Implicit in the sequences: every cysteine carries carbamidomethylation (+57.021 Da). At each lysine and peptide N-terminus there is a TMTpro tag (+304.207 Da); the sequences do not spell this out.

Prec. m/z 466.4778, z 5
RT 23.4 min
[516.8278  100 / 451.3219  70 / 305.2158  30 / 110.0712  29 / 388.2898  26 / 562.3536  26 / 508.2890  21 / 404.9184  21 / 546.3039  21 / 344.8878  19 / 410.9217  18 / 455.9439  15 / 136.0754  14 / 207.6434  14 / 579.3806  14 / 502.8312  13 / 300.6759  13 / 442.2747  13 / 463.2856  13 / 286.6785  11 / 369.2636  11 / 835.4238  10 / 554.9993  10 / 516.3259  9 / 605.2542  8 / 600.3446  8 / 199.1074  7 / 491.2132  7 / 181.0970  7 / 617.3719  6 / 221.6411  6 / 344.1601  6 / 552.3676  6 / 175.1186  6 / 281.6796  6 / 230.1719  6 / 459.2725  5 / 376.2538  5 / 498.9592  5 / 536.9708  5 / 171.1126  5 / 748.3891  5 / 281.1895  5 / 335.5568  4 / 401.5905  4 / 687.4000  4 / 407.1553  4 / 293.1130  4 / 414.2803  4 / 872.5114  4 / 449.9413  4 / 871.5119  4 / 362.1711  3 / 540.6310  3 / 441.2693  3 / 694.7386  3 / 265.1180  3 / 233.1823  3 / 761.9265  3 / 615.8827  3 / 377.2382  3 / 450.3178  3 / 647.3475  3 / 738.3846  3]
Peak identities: [(451.3219, "y1+ +K"), (579.3806, "y2+ +Q"), (376.2538, "b1+ +A"), (463.2856, "b2+ +S"), (600.3446, "b3+ +H"), (300.6759, "b3++"), (516.8278, "b4++ +K"), (344.8878, "b4+++"), (377.2382, "b5+++ +P"), (615.8827, "b6++ +T"), (410.9217, "b6+++"), (761.9265, "b8++ +YE"), (508.2890, "b8+++"), (546.3039, "b9+++ +N"), (562.3536, "y2-NH3+"), (281.6796, "y2-NH3++"), (459.2725, "y5-H2O++"), (171.1126, "int(PT-CO)"), (181.0970, "int(PT-H2O)"), (199.1074, "int(PT)"), (265.1180, "int(TY)"), (293.1130, "int(YE)"), (344.1601, "int(PTY-H2O)"), (362.1711, "int(PTY)"), (407.1553, "int(YEN)"), (491.2132, "int(PTYE)"), (605.2542, "int(PTYEN)"), (110.0712, "immonium H"), (136.0754, "immonium Y"), (305.2158, "whole tag")]
Proposed sequence: ASHKPTYENLQK (firm)
Mods: only the fixed ones
Intensity explained: 65%
Source protein: ADP-ribose glycohydrolase OARD1 (OARD1, Q9Y530)
Residues: 87-98
Species: Homo sapiens
Measured neutral mass: 2327.353 Da
Residues whose order the peaks leave open: Y7-E8

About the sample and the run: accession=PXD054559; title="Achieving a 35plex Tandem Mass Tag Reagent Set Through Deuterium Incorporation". Sample: Homo sapiens. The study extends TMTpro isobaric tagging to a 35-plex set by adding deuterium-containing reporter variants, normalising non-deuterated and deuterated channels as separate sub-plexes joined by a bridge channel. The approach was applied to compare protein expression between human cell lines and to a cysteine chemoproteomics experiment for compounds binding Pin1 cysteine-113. Experimental condition: material: cells. The protein sample was treated with trypsin for digestion. The data were collected using HCD fragmentation.